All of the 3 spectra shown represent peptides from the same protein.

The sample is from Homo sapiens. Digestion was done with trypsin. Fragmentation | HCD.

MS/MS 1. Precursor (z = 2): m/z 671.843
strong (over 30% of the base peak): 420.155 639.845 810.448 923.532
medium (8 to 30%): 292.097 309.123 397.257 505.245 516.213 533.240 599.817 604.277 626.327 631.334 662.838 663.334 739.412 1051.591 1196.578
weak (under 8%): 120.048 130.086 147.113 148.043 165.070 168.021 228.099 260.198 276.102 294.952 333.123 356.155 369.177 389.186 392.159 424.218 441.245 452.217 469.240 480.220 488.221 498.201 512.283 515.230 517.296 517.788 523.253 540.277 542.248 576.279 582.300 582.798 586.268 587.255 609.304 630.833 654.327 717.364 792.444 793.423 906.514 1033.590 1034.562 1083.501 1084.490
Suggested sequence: SGM(ox)QIALNDHLK
Confidence: 0.99
Assignments: 147.113 is y_1+, 260.198 is y_2+, 397.257 is y_3+, 512.283 is y_4+, 626.327 is y_5+, 739.412 is y_6+, 810.448 is y_7+, 923.532 is y_8+, 1051.591 is y_9+, 599.817 is y_10++, 292.097 is b_3+, 420.155 is b_4+, 533.240 is b_5+, 604.277 is b_6+, 717.364 is b_7+, 1083.501 is b_10+, 542.248 is b_10++, 1196.578 is b_11+, 130.086 is y_1-NH3+, 609.304 is y_5-NH3+, 792.444 is y_7-H2O+, 793.423 is y_7-NH3+, 906.514 is y_8-NH3+, 1033.590 is y_9-H2O+, 1034.562 is y_9-NH3+, 517.296 is y_9-H2O++, 517.788 is y_9-NH3++, 228.099 is b_3-CH4SO+, 356.155 is b_4-CH4SO+, 469.240 is b_5-CH4SO+, 515.230 is b_5-H2O+, 516.213 is b_5-NH3+, 540.277 is b_6-CH4SO+, 586.268 is b_6-H2O+, 587.255 is b_6-NH3+, 392.159 is a_4+, 505.245 is a_5+, 576.279 is a_6+, 639.845 is parent-CH4SO++, 662.838 is parent-H2O++, 663.334 is parent-NH3++, 276.102 is internal M(ox)Q, 333.123 is internal GM(ox)Q, 389.186 is internal M(ox)QI, 480.220 is internal LNDH

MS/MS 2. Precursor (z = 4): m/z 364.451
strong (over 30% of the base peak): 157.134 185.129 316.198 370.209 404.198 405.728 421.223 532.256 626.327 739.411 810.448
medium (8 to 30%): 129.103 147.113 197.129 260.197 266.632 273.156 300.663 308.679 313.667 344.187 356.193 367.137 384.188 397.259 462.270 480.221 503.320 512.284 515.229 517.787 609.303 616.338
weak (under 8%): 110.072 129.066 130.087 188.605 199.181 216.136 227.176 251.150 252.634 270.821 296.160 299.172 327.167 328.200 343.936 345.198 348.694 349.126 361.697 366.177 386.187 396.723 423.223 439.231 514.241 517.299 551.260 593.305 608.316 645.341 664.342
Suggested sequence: KSGMQIALNDHLK
Confidence: 0.99
Assignments: 147.113 is y_1+, 260.197 is y_2+, 397.259 is y_3+, 512.284 is y_4+, 626.327 is y_5+, 313.667 is y_5++, 739.411 is y_6+, 370.209 is y_6++, 810.448 is y_7+, 405.728 is y_7++, 270.821 is y_7+++, 462.270 is y_8++, 216.136 is b_2+, 273.156 is b_3+, 404.198 is b_4+, 532.256 is b_5+, 266.632 is b_5++, 645.341 is b_6+, 129.103 is y_1-H2O+, 130.087 is y_1-NH3+, 608.316 is y_5-H2O+, 609.303 is y_5-NH3+, 361.697 is y_6-NH3++, 396.723 is y_7-H2O++, 517.299 is y_9-H2O++, 517.787 is y_9-NH3++, 386.187 is b_4-H2O+, 514.241 is b_5-H2O+, 515.229 is b_5-NH3+, 157.134 is internal IA-CO, 185.129 is internal IA, 251.150 is internal HL, 299.172 is internal ALN, 366.177 is internal DHL, 367.137 is internal NDH, 480.221 is internal LNDH, 110.072 is H immonium

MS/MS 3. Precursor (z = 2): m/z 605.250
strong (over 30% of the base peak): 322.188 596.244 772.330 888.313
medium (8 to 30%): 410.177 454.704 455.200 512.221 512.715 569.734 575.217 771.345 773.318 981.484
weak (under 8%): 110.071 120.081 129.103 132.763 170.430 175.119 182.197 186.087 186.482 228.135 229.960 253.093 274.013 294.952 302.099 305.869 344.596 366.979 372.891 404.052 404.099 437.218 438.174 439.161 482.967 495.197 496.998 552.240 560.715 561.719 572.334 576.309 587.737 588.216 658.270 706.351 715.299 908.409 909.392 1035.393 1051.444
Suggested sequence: ANDHGYDN(deam)FR
Confidence: 0.99
Assignments: 175.119 is y_1+, 322.188 is y_2+, 437.218 is y_3+, 552.240 is y_4+, 715.299 is y_5+, 772.330 is y_6+, 909.392 is y_7+, 455.200 is y_7++, 512.715 is y_8++, 569.734 is y_9++, 186.087 is b_2+, 438.174 is b_4+, 495.197 is b_5+, 658.270 is b_6+, 888.313 is b_8+, 1035.393 is b_9+, 410.177 is a_4+, 596.244 is parent-H2O++, 253.093 is internal DH, 110.071 is H immonium, 120.081 is F immonium

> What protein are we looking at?
Endothelin receptor type B (EDNRB, P24530).

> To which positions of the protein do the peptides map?
KSGMQIALNDHLK (304-316), SGMQIALNDHLK (305-316), ANDHGYDNFR (425-434).

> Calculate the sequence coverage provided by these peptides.
Residues covered: 23; residues in the protein: 442; coverage: 5%.